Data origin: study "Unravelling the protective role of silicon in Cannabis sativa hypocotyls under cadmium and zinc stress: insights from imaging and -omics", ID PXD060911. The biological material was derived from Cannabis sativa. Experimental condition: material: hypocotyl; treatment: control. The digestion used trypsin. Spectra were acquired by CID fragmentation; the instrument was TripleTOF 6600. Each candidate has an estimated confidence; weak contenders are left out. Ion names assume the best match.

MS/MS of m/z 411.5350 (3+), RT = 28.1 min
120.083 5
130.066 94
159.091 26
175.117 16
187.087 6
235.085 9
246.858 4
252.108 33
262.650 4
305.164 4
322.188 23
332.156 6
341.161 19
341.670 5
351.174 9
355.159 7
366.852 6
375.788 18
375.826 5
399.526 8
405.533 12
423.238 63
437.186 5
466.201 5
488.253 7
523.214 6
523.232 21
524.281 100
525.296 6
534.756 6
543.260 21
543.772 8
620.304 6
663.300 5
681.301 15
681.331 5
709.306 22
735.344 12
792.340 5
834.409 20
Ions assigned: 120.083 is imm(F) | 159.091 is imm(W) | 175.117 is y1 | 235.085 is b2-NH3 | 252.108 is b2 | 262.650 is y4++ | 305.164 is y2-NH3 | 322.188 is y2 | 351.174 is b3 | 355.159 is b6++ | 405.533 is precursor-H2O+++ | 423.238 is y3 | 466.201 is b4 | 523.232 is b5 | 524.281 is y4 | 681.301 is a6 | 709.306 is b6 | 792.340 is b7-H2O
Sequence: NHVDGWTTFR
Confidence: near certain, 99%
Chemical formula: C55H77N17O16; Explained intensity: 57%; Bond coverage: 8 of 9; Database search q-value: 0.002; Residues the ladder does not order: N1-H2